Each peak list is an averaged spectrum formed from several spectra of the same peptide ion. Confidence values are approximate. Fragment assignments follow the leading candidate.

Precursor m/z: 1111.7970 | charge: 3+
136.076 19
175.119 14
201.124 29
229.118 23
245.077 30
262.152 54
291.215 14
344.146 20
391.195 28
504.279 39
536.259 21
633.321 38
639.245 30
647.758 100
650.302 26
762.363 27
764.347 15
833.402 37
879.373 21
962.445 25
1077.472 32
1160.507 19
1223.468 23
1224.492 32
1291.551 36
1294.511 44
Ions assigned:
136.076 Imm-Y
175.119 y1
201.124 int. ID-CO
229.118 int. ID
245.077 int. DE
262.152 y2
344.146 int. DID
391.195 y3
504.279 y4
536.259 b3
633.321 y5
650.302 b4
762.363 y6
764.347 b5
833.402 y7
879.373 b6
962.445 y8
1077.472 y9
1160.507 y10-CH4SO
1223.468 b9
1291.551 y11-CH4SO
1294.511 b10
Peptide: [iTRAQ4plex]-YNNNNDDDNAIDIDEVMM[Oxidation]DEAEELESR
Confidence: 65%
Alternatives: [iTRAQ4plex]-YNNNNDDDNAIDIDEVM[Oxidation]MDEAEELESR [30%]
The doubt is over which residue is modified.

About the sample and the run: Species of origin: Plasmodium falciparum. Fragmentation technique: HCD.